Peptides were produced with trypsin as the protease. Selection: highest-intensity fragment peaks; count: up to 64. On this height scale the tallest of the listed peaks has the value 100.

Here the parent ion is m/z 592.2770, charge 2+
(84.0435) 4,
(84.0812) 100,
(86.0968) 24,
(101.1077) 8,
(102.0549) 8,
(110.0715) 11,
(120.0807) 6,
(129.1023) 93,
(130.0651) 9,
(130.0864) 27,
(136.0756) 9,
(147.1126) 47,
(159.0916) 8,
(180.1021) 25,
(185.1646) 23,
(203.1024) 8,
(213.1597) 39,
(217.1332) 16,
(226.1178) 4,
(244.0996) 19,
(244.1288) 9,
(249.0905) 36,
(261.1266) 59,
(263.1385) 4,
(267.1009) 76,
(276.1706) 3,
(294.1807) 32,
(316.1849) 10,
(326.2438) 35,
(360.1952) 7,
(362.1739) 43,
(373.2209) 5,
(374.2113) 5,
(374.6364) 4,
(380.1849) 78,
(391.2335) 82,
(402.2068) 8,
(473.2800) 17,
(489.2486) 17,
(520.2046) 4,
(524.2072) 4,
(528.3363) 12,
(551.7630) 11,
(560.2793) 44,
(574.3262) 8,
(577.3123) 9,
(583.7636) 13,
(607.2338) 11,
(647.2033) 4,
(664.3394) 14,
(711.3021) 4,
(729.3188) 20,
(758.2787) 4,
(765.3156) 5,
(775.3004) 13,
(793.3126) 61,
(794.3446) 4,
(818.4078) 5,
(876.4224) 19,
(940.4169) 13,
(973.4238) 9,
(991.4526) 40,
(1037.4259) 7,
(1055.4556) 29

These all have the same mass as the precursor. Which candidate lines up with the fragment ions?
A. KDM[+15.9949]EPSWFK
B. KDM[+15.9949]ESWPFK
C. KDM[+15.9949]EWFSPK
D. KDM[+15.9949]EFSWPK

Select B (KDM[+15.9949]ESWPFK).

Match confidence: confident, 99%
Peak identities:
84.0435	imm. E-H2O
84.0812	imm. K-NH3
101.1077	a1
102.0549	imm. E
120.0807	imm. F
129.1023	y1-H2O
130.0864	y1-NH3
147.1126	y1
159.0916	imm. W
226.1178	b2-H2O
244.1288	b2
276.1706	y2-H2O
294.1807	y2
373.2209	y3-H2O
374.2113	y3-NH3
391.2335	y3
520.2046	b4
560.2793	y4-NH3
577.3123	y4
583.7636	p-NH3²⁺
607.2338	b5
664.3394	y5
729.3188	b6-CH4SO
765.3156	a6
775.3004	b6-H2O
793.3126	b6
876.4224	y7-CH4SO
940.4169	y7
991.4526	y8-CH4SO
1037.4259	b8
1055.4556	y8